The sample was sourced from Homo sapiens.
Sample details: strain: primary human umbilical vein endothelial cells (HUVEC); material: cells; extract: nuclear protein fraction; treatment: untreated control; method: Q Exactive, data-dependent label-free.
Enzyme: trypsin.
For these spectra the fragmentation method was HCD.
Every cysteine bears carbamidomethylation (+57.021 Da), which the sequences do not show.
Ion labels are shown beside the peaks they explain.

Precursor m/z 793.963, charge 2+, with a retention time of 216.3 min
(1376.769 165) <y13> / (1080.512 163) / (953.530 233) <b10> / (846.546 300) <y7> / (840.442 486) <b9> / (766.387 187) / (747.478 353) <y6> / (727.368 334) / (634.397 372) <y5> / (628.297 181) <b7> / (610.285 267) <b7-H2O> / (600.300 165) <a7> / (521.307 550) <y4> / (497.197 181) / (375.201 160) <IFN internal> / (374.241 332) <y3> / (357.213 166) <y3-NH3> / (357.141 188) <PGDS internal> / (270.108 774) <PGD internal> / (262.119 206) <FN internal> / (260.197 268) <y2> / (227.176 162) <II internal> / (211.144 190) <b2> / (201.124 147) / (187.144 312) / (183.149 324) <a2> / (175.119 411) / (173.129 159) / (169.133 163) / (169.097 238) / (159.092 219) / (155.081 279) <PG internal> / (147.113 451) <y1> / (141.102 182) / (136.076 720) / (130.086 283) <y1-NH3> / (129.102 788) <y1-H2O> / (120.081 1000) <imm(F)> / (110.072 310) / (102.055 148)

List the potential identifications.
IPGDSGTLVIIFNLK, probability 0.98

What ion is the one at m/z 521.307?
The peak at m/z 521.307 belongs to y4, i.e. the last 4 residues (FNLK), charge 1+.